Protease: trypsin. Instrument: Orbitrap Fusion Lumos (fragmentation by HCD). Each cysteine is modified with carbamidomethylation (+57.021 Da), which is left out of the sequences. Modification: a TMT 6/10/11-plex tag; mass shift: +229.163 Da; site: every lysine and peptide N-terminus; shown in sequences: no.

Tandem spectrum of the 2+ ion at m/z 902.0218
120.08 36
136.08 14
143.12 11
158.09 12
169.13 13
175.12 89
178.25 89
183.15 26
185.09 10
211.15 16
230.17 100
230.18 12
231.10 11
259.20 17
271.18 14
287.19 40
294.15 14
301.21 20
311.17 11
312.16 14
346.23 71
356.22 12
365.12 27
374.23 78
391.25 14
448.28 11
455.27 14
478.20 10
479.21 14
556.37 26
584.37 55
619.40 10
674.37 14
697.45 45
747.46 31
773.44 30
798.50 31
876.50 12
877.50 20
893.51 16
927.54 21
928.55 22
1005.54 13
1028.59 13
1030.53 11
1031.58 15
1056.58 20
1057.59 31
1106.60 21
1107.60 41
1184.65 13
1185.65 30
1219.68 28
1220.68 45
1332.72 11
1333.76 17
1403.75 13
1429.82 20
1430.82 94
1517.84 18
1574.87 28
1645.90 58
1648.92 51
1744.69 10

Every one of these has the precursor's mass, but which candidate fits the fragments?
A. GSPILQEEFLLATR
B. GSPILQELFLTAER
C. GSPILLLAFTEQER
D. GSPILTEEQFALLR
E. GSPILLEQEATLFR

The peptide is GSPILTEEQFALLR (D).

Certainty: 99%
Peak assignments: 120.08 (F immonium) | 158.09 (y1-NH3) | 175.12 (y1) | 183.15 (int PI-CO) | 185.09 (int SP) | 211.15 (int PI) | 230.17 (intact tag) | 231.10 (int TE) | 259.20 (a1) | 271.18 (y2-NH3) | 287.19 (b1) | 346.23 (a2) | 356.22 (b2-H2O) | 374.23 (b2) | 556.37 (a4) | 584.37 (b4) | 619.40 (y5) | 697.45 (b5) | 747.46 (y6) | 798.50 (b6) | 876.50 (y7) | 893.51 (parent-NH3^2+) | 927.54 (b7) | 928.55 (b7 M+1) | 1005.54 (y8) | 1028.59 (a8) | 1056.58 (b8) | 1106.60 (y9) | 1184.65 (b9) | 1219.68 (y10) | 1429.82 (y12)